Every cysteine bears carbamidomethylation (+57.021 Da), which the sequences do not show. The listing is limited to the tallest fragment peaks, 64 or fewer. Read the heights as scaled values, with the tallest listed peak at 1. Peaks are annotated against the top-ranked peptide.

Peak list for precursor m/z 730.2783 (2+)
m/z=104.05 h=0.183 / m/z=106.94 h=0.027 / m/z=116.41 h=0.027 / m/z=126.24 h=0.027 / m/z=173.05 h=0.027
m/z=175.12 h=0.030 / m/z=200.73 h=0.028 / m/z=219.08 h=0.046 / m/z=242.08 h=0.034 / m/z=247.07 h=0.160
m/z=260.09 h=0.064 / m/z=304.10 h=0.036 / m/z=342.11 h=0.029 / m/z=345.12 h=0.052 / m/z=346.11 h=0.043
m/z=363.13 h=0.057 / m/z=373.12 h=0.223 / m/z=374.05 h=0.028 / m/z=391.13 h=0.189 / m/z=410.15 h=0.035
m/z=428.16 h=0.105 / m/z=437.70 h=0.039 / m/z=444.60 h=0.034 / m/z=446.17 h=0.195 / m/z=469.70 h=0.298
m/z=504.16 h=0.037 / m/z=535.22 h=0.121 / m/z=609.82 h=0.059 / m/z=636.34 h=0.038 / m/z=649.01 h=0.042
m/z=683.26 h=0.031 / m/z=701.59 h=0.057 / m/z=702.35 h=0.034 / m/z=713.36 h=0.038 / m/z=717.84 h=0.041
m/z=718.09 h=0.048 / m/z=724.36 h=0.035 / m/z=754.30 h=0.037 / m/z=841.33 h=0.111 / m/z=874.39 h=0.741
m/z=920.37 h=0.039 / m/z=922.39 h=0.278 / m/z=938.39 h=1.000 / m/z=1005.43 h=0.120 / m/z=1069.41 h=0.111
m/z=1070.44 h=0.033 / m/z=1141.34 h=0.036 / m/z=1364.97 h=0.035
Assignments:
mz,ion
175.12,y1
754.30,y6
841.33,y7
938.39,y8
469.70,y8(2+)
535.22,y9(2+)
247.07,b2
304.10,b3
391.13,b4
874.39,y8-CH4SO
920.37,y8-H2O
437.70,y8-CH4SO(2+)
1005.43,y9-CH4SO
373.12,b4-H2O
504.16,b5-H2O
219.08,a2
363.13,a4
173.05,int DG
260.09,int DGS
104.05,Imm-M
Best match: MDGSMPSEM(ox)ESSR (prob. 0.99)
Mods: oxidation on M9; Elemental formula: C54H90N16O25S3; Share of listed intensity explained: 69%; Bonds covered: 7 of 12; Observed mass: 1458.542 Da

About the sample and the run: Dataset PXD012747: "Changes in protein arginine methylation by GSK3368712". The material is from Homo sapiens. The peptides result from digestion with trypsin. MS/MS fragmentation: HCD.